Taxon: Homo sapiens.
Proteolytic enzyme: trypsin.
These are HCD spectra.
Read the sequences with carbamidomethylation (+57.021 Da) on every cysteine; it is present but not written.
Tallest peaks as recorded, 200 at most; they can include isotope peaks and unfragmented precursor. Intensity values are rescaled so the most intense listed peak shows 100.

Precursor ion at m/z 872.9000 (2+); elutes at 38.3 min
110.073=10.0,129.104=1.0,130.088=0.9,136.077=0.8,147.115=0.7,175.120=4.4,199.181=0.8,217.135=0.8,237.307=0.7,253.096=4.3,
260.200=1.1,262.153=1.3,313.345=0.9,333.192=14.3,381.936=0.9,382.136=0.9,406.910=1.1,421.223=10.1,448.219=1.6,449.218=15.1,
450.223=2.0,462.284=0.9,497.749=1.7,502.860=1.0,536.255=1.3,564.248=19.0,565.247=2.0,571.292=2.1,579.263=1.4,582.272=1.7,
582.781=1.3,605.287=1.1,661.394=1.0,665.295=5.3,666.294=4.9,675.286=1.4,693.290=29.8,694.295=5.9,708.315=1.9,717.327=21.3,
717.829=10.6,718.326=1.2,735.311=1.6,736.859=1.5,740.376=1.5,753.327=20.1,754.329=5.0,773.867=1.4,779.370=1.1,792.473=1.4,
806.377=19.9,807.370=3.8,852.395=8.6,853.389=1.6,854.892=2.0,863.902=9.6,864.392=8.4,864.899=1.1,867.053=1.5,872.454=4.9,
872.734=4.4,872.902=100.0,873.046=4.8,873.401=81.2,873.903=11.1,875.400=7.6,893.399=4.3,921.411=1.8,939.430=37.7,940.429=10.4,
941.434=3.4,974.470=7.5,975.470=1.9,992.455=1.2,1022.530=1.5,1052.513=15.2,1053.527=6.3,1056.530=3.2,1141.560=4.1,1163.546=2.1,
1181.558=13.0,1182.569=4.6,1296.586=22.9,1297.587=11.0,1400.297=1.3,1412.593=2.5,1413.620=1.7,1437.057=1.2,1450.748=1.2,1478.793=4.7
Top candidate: (-17.03)-QSIHDEISVSSMDASR
Confidence: 0.99
Formula: C70H113N21O29S | Precursor error: +6.9 ppm | Observed mass: 1743.785 Da
Fragment assignments: immonium H 110.073; y1 175.120; HD internal 253.096; y2 262.153; y3 333.192; a4 421.223; y4 448.219; b4 449.218; b4 isotope 450.223; a5 536.255; b5 564.248; b5 isotope 565.247; y5 579.263; y11-18^2+ 582.272; a6 665.295; b6-18 675.286; b6 693.290; b6 isotope 694.295; y13-18^2+ 708.315; y13^2+ 717.327; y13^2+ isotope 717.829; y13^2+ 2nd isotope 718.326; y7-18 735.311; y7 753.327; y7 isotope 754.329; y14^2+ 773.867; b7 806.377; y8 852.395; prec-18^2+ 863.902; prec-17^2+ 864.392; prec-17^2+ isotope 864.899; prec^2+ 872.902; prec^2+ isotope 873.401; prec^2+ 2nd isotope 873.903; b8-18 875.400; b8 893.399; y9-18 921.411; y9 939.430; y9 isotope 940.429; y9 2nd isotope 941.434; b9-18 974.470; b9-18 isotope 975.470; y10 1052.513; y11-18 1163.546; y11 1181.558; y11 isotope 1182.569; y12 1296.586; y12 isotope 1297.587